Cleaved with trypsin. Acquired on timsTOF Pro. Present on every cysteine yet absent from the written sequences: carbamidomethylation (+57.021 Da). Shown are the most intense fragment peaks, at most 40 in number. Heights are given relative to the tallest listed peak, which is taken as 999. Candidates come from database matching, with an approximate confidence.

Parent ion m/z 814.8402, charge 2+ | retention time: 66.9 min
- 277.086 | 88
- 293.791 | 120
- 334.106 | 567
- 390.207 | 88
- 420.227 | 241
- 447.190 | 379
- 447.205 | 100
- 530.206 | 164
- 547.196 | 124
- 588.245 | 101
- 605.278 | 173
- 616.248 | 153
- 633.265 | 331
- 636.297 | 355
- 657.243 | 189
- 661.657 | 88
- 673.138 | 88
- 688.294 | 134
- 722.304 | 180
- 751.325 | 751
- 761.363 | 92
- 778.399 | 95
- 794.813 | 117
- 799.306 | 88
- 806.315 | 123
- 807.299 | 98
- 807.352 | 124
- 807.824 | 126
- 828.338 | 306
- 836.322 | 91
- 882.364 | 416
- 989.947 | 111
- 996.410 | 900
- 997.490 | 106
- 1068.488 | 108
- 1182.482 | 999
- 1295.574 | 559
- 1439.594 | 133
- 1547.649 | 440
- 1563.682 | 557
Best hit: GEM(ox)LWNMDSESWK - high
Mods: oxidation on M3
Chemical formula: C70H101N17O24S2
Theoretical neutral mass: 1627.6647 Da
Mass error: +0.7 ppm
Explained intensity: 61%
Bond coverage: 7 of 12
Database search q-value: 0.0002
Precursor neutral mass: 1627.666 Da
Stretches of unproven order: G1-M3, S9-E10, S11-K13
Assigned peaks: 1182.482 (y9), 996.410 (y8), 751.325 (y6), 334.106 (b3), 1295.574 (y10), 882.364 (y7), 447.190 (b4), 636.297 (y5), 633.265 (b5), 420.227 (y3), 605.278 (a5), 547.196 (internal WNMD), 806.315 (precursor-NH3++), 447.205 (internal M(ox)LW), 277.086 (internal EM(ox))